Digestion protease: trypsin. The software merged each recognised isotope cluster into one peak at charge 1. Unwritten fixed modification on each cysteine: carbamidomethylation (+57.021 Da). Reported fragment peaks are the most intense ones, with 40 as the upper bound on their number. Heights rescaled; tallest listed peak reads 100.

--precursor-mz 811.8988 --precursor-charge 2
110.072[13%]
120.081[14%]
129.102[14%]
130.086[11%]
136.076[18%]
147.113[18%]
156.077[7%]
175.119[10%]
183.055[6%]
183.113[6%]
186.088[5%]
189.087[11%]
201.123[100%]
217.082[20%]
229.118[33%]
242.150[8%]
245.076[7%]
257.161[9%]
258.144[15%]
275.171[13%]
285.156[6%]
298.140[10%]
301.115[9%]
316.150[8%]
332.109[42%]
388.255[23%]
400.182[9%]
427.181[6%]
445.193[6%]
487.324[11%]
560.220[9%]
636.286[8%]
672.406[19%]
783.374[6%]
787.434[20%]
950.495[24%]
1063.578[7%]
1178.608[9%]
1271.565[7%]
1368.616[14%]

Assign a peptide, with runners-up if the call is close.
#1 DISEDLYDGQVLQK 99%

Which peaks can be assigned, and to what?
y1-H2O (129.102), y1-NH3 (130.086), Imm-Y (136.076), y1 (147.113), internal-GQ (186.088), internal-SE-CO (189.087), a2 (201.123), internal-SE (217.082), b2 (229.118), internal-LQ (242.150), internal-ED (245.076), y2-H2O (257.161), y2-NH3 (258.144), y2 (275.171), internal-GQV (285.156), b3-H2O (298.140), internal-DGQ (301.115), b3 (316.150), internal-SED (332.109), y3 (388.255), internal-DGQV (400.182), b4-H2O (427.181), b4 (445.193), y4 (487.324), b5 (560.220), y6 (672.406), y7 (787.434), y8 (950.495), y9 (1063.578), y10 (1178.608)

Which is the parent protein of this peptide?
Beta-parvin (LOC118262643, A0A2H1WC16, Spodoptera frugiperda), residues 112 to 125; the same sequence is also encoded elsewhere (other genes: 1).